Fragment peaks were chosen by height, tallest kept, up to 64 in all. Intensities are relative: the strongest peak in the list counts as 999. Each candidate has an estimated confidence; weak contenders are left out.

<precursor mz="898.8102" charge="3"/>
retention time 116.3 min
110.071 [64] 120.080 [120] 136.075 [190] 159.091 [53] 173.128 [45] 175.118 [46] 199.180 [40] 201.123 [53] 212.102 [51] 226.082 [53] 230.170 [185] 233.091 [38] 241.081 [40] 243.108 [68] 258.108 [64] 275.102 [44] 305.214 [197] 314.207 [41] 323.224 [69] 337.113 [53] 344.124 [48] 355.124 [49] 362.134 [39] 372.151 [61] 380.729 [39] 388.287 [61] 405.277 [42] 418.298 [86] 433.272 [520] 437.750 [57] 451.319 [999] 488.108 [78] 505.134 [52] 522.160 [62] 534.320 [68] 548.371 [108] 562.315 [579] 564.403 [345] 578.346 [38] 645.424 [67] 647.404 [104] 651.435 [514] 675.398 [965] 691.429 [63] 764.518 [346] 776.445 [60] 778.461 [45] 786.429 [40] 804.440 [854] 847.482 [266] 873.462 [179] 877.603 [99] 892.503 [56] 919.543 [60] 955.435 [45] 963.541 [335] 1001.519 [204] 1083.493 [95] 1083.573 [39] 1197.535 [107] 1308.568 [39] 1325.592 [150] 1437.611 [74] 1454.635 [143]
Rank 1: [TMTpro]-QEIEC[Trioxidation]QNQEYSLLLSIK[TMTpro]
Probability: 90%
Also possible: n/a
Calculated monoisotopic mass: 2693.4079 Da | Error: +0.3 ppm | Matched intensity: 71% | Cleavages seen: 14 of 16 | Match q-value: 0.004 | From protein: Keratin, type I cytoskeletal 9 (KRT9, P35527) | Protein positions: 428-444 | Observed mass: 2693.409 Da
Fragment annotation:
451.32 → y1
564.40 → y2
651.44 → y3
764.52 → y4
877.60 → y5
433.27 → b1
562.32 → b2
675.40 → b3
804.44 → b4
955.44 → b5
1083.49 → b6
1197.54 → b7
1325.59 → b8
1454.64 → b9
786.43 → b4-H2O
1308.57 → b8-NH3
1437.61 → b9-NH3
405.28 → a1
534.32 → a2
647.40 → a3
776.45 → a4
173.13 → int(SL-CO)
201.12 → int(SL)
243.11 → int(QN)
258.11 → int(QE)
314.21 → int(SLL)
372.15 → int(NQE)
522.16 → int(C[Trioxidation]QNQ)
136.08 → imm(Y)
305.21 → whole tag

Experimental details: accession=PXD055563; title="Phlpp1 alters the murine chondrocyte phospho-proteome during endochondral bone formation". Sampled organism(s): Mus musculus. Conditions of this sample: material: chondrocytes; extract: total protein (unenriched); fraction: 01. Digested with trypsin. The instrument used was Orbitrap Fusion Lumos.